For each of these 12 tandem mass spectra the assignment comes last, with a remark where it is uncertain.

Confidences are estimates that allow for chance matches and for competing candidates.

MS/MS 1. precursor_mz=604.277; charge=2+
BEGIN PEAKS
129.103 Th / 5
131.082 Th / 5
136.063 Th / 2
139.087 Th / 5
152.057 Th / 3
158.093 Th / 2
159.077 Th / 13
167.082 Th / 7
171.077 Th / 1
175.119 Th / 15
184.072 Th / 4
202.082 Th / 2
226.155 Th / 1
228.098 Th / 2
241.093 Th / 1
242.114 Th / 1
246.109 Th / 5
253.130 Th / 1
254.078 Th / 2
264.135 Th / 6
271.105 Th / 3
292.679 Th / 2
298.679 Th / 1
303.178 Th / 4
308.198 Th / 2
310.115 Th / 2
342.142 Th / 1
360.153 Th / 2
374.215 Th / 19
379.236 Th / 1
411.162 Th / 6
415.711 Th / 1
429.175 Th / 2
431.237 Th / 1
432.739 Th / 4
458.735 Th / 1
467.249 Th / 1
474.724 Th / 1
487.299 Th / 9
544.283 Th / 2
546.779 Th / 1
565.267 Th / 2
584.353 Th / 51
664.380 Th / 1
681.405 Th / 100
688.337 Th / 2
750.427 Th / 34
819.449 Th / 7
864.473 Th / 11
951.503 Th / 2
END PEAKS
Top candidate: TGSNS(+79.97)PPIAQR, probability 99%
Fragment annotation: 175.119 (y1) | 303.178 (y2) | 374.215 (y3) | 487.299 (y4) | 584.353 (y5) | 292.679 (y5^2) | 681.405 (y6) | 159.077 (b2) | 246.109 (b3) | 360.153 (b4) | 158.093 (y1-17) | 664.380 (y6-17) | 750.427 (y7-98) | 864.473 (y8-98) | 432.739 (y8-98^2) | 951.503 (y9-98) | 228.098 (b3-18) | 342.142 (b4-18) | 429.175 (b5-98) | 131.082 (a2) | 184.072 (SN-18 internal) | 202.082 (SN internal) | 308.198 (PPI internal) | 379.236 (PPIA internal)

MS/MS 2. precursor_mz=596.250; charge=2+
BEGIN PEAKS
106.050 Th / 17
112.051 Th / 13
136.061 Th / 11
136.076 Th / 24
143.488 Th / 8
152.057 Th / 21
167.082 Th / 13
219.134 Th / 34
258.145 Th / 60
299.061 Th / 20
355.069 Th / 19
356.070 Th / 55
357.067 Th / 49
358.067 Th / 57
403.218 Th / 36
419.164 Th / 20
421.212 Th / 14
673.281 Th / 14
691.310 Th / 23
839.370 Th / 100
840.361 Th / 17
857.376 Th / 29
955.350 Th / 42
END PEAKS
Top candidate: SGLYSS(+79.97)NPSLS, probability 55%; SGLYS(+79.97)SNPSLS, probability 40%
Too few site-determining ions to place the modification firmly.
Fragment annotation (first sequence): 106.050 (y1) | 219.134 (y2) | 403.218 (y4) | 258.145 (b3) | 421.212 (b4) | 691.310 (b7-98) | 955.350 (b9-18) | 136.076 (Imm-Y)

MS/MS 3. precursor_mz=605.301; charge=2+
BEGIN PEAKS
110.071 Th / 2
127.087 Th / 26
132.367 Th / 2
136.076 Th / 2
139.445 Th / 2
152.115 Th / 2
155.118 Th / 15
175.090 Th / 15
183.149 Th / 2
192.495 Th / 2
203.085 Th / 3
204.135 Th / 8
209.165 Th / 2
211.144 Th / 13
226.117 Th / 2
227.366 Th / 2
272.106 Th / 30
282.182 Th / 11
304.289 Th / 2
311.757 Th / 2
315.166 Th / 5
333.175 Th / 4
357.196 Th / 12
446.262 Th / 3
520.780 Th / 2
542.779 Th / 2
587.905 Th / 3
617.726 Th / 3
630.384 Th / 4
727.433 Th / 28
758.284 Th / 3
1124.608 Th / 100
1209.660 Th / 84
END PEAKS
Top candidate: AMS(+79.97)LPLALEGK, probability 99%
Fragment annotation: 204.135 (y2) | 333.175 (y3) | 446.262 (y4) | 630.384 (y6) | 727.433 (y7) | 203.085 (b2) | 315.166 (y3-18) | 272.106 (b3-98) | 175.090 (a2) | 282.182 (PLA internal)

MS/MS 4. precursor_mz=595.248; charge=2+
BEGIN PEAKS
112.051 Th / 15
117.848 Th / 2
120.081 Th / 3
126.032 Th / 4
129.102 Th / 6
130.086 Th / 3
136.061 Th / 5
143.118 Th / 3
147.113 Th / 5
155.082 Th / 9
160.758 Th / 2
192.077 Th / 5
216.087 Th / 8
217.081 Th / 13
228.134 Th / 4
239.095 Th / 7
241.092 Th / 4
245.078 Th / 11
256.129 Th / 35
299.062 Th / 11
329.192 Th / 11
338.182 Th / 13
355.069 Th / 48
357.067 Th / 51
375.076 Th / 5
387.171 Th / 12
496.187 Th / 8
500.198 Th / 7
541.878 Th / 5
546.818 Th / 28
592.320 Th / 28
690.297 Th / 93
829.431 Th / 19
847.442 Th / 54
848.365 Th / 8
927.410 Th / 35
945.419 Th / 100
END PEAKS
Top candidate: DEPGTPPS(+79.97)PGR, probability 99%
Fragment annotation: 329.192 (y3) | 496.187 (y4) | 690.297 (y6) | 848.365 (y8) | 945.419 (y9) | 245.078 (b2) | 500.198 (b5) | 592.320 (y6-98) | 387.171 (y7-18^2) | 847.442 (y9-98) | 927.410 (y9-18) | 217.081 (a2) | 155.082 (PG internal) | 256.129 (PGT internal)

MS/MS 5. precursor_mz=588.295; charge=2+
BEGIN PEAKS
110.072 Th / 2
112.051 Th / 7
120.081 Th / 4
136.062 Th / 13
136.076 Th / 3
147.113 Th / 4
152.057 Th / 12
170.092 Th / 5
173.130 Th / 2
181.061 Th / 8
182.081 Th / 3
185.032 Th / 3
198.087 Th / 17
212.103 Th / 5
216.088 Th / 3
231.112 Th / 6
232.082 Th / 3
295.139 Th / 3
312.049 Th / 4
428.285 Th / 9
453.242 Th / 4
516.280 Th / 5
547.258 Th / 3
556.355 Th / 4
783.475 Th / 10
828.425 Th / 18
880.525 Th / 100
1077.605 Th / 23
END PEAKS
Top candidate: S(+79.97)QPNIQPLAK, probability 99%
Fragment annotation: 147.113 (y1) | 428.285 (y4) | 556.355 (y5) | 783.475 (y7) | 880.525 (y8) | 198.087 (b2-98) | 295.139 (b3-98) | 212.103 (PN internal) | 453.242 (QPNI internal)

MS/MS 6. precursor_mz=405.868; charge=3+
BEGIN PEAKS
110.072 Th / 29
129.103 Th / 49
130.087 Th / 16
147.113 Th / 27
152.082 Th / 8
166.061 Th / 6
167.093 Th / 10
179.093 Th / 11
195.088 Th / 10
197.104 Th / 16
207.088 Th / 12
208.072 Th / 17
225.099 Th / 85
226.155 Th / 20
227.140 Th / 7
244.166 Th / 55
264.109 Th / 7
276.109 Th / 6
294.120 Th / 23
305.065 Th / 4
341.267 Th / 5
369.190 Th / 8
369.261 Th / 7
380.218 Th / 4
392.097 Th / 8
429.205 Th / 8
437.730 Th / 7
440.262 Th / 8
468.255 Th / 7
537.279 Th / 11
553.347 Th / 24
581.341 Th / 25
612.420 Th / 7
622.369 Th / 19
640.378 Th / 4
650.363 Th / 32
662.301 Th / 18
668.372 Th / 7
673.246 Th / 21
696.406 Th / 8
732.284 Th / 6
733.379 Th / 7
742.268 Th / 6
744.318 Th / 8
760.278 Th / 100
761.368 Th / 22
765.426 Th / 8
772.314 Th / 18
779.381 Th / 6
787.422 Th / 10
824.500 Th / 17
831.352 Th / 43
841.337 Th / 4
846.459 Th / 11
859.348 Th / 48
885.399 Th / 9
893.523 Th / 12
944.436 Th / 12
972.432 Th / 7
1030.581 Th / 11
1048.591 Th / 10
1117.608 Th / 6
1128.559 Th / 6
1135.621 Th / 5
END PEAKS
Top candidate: SHS(+79.97)PDRVIPK, probability 95%
Fragment annotation: 147.113 (y1) | 244.166 (y2) | 612.420 (y5) | 824.500 (y7) | 1128.559 (y9) | 225.099 (b2) | 392.097 (b3) | 760.278 (b6) | 859.348 (b7) | 972.432 (b8) | 129.103 (y1-18) | 130.087 (y1-17) | 226.155 (y2-18) | 227.140 (y2-17) | 893.523 (y8-98) | 1030.581 (y9-98) | 207.088 (b2-18) | 294.120 (b3-98) | 662.301 (b6-98) | 742.268 (b6-18) | 761.368 (b7-98) | 841.337 (b7-18) | 437.730 (b8-98^2) | 197.104 (a2) | 732.284 (a6) | 831.352 (a7) | 944.436 (a8) | 305.065 (HS(+79.97) internal) | 369.190 (PDR internal) | 369.261 (RVI internal) | 468.255 (PDRV internal) | 581.341 (PDRVI internal) | 110.072 (Imm-H)

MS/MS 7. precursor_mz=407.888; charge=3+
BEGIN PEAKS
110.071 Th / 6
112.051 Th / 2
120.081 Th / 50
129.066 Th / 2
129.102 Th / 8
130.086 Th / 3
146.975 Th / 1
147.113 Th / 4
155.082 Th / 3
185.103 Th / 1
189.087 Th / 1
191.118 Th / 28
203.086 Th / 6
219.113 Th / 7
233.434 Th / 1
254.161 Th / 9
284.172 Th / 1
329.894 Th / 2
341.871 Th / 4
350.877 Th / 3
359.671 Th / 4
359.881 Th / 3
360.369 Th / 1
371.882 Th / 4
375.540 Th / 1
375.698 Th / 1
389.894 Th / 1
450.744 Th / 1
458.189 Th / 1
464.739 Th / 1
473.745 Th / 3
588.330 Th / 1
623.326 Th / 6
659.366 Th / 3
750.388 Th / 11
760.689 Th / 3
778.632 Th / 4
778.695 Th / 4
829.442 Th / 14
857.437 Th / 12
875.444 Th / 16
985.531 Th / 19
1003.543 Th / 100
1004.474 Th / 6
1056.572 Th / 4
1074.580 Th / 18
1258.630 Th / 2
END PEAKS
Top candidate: FAPRPSQGPHK, probability 99%
Fragment annotation: 147.113 (y1) | 284.172 (y2) | 191.118 (y3^2) | 750.388 (y7) | 375.698 (y7^2) | 1003.543 (y9) | 1074.580 (y10) | 219.113 (b2) | 129.102 (y1-18) | 130.086 (y1-17) | 985.531 (y9-18) | 1056.572 (y10-18) | 155.082 (GP internal) | 254.161 (PR internal) | 623.326 (PRPSQG internal) | 110.071 (Imm-H) | 120.081 (Imm-F)

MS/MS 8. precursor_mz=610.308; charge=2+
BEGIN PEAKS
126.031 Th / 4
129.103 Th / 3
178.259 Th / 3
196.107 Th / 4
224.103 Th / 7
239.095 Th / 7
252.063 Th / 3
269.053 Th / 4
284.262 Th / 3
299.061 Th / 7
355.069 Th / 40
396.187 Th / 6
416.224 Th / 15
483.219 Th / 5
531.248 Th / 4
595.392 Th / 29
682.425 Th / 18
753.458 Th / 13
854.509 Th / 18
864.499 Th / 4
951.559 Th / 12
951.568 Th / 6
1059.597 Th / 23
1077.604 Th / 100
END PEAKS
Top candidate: TS(+79.97)PTASPPLLR, probability 80%; T(+79.97)SPTASPPLLR, probability 15%
Too few site-determining ions to place the modification firmly.
Fragment annotation (first sequence): 595.392 (y5) | 682.425 (y6) | 753.458 (y7) | 854.509 (y8) | 951.559 (y9) | 269.053 (b2)

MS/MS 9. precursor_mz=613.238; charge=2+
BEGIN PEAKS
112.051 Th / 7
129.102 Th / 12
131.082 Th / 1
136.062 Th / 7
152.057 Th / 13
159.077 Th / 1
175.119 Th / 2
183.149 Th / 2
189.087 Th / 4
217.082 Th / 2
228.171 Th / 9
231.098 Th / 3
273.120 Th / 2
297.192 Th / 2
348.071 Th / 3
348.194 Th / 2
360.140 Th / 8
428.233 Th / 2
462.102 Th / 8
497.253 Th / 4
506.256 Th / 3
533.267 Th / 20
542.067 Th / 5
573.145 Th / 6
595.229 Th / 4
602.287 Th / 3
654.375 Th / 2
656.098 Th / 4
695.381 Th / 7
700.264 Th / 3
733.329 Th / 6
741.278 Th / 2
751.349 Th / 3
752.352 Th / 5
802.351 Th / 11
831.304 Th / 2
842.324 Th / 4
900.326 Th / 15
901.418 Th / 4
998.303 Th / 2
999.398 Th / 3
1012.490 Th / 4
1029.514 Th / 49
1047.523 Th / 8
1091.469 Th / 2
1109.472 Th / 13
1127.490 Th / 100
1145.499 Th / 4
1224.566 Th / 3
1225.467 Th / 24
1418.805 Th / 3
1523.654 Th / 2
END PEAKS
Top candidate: KVS(+79.97)MS(+79.97)PSSSR, probability 99%
Fragment annotation: 175.119 (y1) | 533.267 (y5) | 700.264 (y6) | 831.304 (y7) | 998.303 (y8) | 228.171 (b2) | 602.287 (y6-98) | 733.329 (y7-98) | 900.326 (y8-98) | 999.398 (y9-98) | 297.192 (b3-98) | 428.233 (b4-98) | 595.229 (b5-98) | 1225.467 (parent)

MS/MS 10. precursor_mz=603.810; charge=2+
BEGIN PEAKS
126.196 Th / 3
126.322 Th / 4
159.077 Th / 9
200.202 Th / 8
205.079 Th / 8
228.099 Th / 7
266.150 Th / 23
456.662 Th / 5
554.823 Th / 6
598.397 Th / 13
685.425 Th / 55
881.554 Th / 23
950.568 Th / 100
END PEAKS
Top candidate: SAS(+79.97)PVSPLQLK, probability 90%
Fragment annotation: 598.397 (y5) | 685.425 (y6) | 881.554 (y8) | 159.077 (b2) | 950.568 (y9-98) | 228.099 (b3-98) | 554.823 (parent-98^2)

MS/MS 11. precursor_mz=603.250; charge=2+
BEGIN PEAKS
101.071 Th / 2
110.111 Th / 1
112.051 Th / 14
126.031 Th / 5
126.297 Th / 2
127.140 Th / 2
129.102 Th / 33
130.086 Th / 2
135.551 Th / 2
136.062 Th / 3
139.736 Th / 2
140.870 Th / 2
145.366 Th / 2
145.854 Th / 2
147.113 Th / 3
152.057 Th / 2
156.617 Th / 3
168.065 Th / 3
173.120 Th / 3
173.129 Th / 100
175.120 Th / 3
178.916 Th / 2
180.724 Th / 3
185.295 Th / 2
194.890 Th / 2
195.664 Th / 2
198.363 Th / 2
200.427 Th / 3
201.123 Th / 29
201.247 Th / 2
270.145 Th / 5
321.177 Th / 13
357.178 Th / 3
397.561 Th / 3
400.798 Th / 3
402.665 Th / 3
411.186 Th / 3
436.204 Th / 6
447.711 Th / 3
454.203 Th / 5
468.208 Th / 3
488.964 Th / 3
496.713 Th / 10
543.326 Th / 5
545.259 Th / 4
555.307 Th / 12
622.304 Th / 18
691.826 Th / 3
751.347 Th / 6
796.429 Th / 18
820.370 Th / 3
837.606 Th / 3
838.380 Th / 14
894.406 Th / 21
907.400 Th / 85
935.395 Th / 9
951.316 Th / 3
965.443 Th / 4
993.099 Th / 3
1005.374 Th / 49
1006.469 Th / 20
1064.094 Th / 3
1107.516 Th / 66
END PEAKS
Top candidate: TVS(+79.97)SESVDSSK, probability 95%
Fragment annotation: 147.113 (y1) | 321.177 (y3) | 436.204 (y4) | 622.304 (y6) | 751.347 (y7) | 838.380 (y8) | 1005.374 (y9) | 201.123 (b2) | 129.102 (y1-18) | 130.086 (y1-17) | 820.370 (y8-18) | 907.400 (y9-98) | 454.203 (y9-98^2) | 1006.469 (y10-98) | 270.145 (b3-98) | 357.178 (b4-98) | 173.129 (a2)

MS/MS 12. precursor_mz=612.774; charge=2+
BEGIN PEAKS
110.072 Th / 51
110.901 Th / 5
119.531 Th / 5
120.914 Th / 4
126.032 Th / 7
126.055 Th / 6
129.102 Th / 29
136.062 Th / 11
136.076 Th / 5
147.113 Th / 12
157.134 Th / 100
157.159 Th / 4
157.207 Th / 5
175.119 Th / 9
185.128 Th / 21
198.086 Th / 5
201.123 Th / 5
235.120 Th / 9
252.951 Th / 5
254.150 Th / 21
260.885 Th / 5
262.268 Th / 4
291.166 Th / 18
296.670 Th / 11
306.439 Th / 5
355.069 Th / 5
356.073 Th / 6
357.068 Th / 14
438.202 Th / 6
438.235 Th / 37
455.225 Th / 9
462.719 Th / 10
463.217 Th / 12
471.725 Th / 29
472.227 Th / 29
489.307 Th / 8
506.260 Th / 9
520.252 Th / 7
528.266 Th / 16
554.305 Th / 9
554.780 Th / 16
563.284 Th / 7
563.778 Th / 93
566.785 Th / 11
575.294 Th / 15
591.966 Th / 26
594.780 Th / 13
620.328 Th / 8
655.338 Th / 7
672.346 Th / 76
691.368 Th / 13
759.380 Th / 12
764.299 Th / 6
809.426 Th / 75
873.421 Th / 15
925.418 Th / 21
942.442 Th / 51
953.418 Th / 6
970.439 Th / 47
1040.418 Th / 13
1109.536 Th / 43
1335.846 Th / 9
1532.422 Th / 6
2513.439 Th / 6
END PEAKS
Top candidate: AIS(+79.97)NSPHFGSK, probability 99%
Fragment annotation: 147.113 (y1) | 291.166 (y3) | 438.235 (y4) | 575.294 (y5) | 672.346 (y6) | 759.380 (y7) | 873.421 (y8) | 1040.418 (y9) | 185.128 (b2) | 129.102 (y1-18) | 942.442 (y9-98) | 471.725 (y9-98^2) | 528.266 (y10-98^2) | 254.150 (b3-98) | 455.225 (b5-98) | 157.134 (a2) | 235.120 (PH internal) | 110.072 (Imm-H) | 472.227 (y9-98^2 iso1)

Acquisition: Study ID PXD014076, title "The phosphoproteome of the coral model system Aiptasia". Sample species: Exaiptasia diaphana. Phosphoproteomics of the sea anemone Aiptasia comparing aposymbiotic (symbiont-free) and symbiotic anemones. Conditions of this sample: material: whole anemones; extract: TiO2 phosphopeptide enrichment after high pH fractionation. Digestion protease: trypsin. Where isotope peaks gave a fragment's charge, it was converted to its singly charged m/z.